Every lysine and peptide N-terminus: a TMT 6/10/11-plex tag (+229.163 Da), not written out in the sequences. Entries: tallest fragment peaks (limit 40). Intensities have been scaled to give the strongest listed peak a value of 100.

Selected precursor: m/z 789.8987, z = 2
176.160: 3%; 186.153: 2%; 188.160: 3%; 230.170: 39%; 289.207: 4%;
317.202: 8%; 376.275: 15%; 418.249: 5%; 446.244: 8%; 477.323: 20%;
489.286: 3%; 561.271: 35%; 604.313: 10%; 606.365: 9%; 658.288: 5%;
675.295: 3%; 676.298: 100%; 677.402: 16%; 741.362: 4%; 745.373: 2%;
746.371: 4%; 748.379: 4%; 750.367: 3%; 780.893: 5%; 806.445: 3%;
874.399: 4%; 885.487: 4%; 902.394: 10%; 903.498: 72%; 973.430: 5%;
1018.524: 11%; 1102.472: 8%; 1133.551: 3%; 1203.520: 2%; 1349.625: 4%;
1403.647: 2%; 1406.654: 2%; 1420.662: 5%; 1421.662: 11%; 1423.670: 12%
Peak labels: 376.28 is y1 +K, 477.32 is y2 +T, 606.37 is y3 +E, 677.40 is y4 +A, 806.45 is y5 +E, 903.50 is y6 +P, 1018.52 is y7 +D, 1133.55 is y8 +D, 317.20 is b1 +S, 446.24 is b2 +E, 561.27 is b3 +D, 676.30 is b4 +D, 902.39 is b6 +PE, 973.43 is b7 +A, 1102.47 is b8 +E, 1203.52 is b9 +T, 885.49 is y6-H2O, 658.29 is b4-H2O, 289.21 is a1, 418.25 is a2, 874.40 is a6, 780.89 is parent-H2O++, 230.17 is whole tag
Rank 1: SEDDPEAETK
How sure: 99%
Formula: C60[13C]8H109N13[15N]2O27
Calculated mass: 1577.7826 Da
Share of listed intensity explained: 83%
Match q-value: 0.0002

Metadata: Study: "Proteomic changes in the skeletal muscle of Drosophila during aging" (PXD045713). Taxon: Drosophila melanogaster. Recorded for this sample: run type: fraction series; strain: w1118; material: thorax (skeletal muscle), male; mixed conditions: age 1 week and 8 weeks; fraction: 10. Digest: trypsin. Mass spectrometer: Orbitrap Fusion. Fragmentation method: HCD.